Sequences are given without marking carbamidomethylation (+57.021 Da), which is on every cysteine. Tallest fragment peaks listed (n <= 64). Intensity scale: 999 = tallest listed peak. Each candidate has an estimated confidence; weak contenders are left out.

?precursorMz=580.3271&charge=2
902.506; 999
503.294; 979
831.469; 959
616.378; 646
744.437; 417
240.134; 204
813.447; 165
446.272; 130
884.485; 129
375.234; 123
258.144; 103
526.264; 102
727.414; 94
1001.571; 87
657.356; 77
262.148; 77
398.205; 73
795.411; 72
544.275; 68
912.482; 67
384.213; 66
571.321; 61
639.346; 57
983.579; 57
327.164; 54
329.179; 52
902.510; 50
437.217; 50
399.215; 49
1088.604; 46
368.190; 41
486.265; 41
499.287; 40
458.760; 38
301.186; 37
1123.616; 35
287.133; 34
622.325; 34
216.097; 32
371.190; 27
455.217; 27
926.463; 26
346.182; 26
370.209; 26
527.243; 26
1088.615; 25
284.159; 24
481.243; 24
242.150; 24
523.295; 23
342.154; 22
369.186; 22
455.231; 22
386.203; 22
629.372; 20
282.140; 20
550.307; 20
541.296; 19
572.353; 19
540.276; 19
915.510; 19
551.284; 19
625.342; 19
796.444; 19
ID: ASVASQLGAISR (prob. 99%)
PTMs: none
Molecular formula: C48H86N16O17
Calculated mass: 1158.6357 Da
Matched intensity: 84%
Bonds covered: 10 of 11
Species: Caulobacter vibrioides
Order taken from the database: S11-R12
Assignments:
y9 902.506
y5 503.294
y8 831.469
y6 616.378
y7 744.437
b3-H2O 240.134
y8-H2O 813.447
y4 446.272
y9-H2O 884.485
y3 375.234
b3 258.144
b6-H2O 526.264
y7-NH3 727.414
y10 1001.571
b7 657.356
y2 262.148
b5-H2O 398.205
b6 544.275
prec-H2O^2+ 571.321
b7-H2O 639.346
b4 329.179
y11 1088.604
y5-NH3 486.265
a4 301.186
internal ASQ 287.133
internal SQ 216.097
internal QLGA 370.209
b6-NH3 527.243
internal QL 242.150
internal VASQ 386.203

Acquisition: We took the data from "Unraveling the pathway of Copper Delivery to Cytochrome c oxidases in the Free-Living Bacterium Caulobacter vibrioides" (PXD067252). The sample material stems from Caulobacter vibrioides NA1000. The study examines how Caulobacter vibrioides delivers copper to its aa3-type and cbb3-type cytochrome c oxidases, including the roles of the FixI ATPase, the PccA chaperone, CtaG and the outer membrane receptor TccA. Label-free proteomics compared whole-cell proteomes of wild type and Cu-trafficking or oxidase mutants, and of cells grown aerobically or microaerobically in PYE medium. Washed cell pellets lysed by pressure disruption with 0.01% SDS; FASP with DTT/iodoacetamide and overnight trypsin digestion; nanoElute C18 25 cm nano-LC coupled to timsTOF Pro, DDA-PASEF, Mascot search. The sample: strain: NA1000; material: whole cells. Protein digestion was performed with trypsin. Spectra from timsTOF Pro.